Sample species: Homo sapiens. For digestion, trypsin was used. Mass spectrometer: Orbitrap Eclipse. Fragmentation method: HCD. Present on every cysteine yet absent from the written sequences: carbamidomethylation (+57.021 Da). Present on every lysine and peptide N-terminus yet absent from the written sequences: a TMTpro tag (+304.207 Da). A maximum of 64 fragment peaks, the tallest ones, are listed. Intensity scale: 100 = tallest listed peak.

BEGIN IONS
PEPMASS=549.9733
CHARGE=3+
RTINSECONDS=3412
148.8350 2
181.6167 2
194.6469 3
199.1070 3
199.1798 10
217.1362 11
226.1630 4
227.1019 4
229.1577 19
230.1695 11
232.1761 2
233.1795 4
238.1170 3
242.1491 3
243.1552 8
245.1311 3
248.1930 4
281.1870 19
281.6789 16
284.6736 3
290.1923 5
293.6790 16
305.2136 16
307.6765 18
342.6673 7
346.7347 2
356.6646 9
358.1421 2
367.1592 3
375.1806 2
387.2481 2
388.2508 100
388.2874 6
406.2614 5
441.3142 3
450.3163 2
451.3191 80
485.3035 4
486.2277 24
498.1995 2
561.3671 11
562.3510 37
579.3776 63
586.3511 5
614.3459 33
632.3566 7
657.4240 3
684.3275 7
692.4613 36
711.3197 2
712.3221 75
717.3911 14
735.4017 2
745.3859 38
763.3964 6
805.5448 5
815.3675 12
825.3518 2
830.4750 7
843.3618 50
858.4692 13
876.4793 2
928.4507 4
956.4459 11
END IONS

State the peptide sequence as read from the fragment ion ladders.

Precursor m/z 549.9733, charge 3+, neutral mass 1646.898 Da.

y ions, from the C-terminus, starting at water plus a proton (19.018):
y1 451.3191: +432.3013 = K(+304.21)
y2 579.3776: +128.0585 = Q
y3 692.4613: +113.0837 = L/I
y4 805.5448: +113.0835 = L/I
From the end of the y ladder to the whole peptide (MH+): 842.36 = residues not identified by this step

b-ion series, N-terminus onward, starting at 1.007 (a proton):
b1 486.2277: +485.2204 = T(+79.97) with the terminal +304.21
b3 712.3221: +226.0944 = tentatively E + P, order unknown
b4 843.3618: +131.0397 = M
b5 956.4459: +113.0841 = L/I
Spacing between the final b ion and MH+ minus water: 673.45 = residues not identified by this step

Putting the steps together: T(+79.97)(226.0944 Da)MLLQK. This is not a full sequence. I and L are not distinguished.

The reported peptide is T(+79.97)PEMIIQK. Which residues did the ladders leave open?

PE accounts for the 226.0944 gap (calc. 226.095).
Total: 1646.896 Da calculated, 1646.898 Da from the precursor.

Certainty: secure, 99%
Ions assigned:
  451.32 y1
  712.32 b3
  579.38 y2
  843.36 b4
  745.39 b4-98
  562.35 y2-17
  692.46 y3
  614.35 b3-98
  486.23 b1
  305.21 whole tag
  281.68 y2-17^2
  858.47 b5-98
  815.37 a4
  956.45 b5
  561.37 y2-18
  217.14 int(MI-28)
  684.33 a3
  805.54 y4
  290.19 y2^2
  226.16 y1^2
  227.10 int(PE)
  928.45 a5
  485.30 b2-98
  242.15 int(IQ)
  245.13 int(MI)
  199.11 int(PE-28)
  825.35 b4-18
  358.14 int(PEM)
  346.73 y3^2